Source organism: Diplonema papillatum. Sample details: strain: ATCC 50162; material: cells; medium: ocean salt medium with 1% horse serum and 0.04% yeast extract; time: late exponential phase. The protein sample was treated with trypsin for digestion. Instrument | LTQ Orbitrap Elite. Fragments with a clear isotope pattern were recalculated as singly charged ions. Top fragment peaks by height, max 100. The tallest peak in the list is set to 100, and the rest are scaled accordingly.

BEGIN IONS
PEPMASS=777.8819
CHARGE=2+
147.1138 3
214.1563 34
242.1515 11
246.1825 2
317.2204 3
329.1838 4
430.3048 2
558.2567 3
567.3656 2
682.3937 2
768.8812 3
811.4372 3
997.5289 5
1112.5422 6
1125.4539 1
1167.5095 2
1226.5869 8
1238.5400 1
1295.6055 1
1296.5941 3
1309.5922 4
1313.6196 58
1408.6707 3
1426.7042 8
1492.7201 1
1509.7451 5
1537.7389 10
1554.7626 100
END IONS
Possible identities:
1. (+57.02)-AISNDWEDHLAVK, tentative, 60%
Matched peaks: 147.1138: y1, 214.1563: a2, 242.1515: b2, 246.1825: y2, 317.2204: y3, 329.1838: b3, 430.3048: y4, 558.2567: b5, 567.3656: y5, 682.3937: y6, 768.8812: prec-18^2, 811.4372: y7, 1112.5422: y9, 1226.5869: y10, 1295.6055: y11-18, 1296.5941: y11-17, 1309.5922: b11, 1313.6196: y11, 1408.6707: b12, 1426.7042: y12, 1554.7626: prec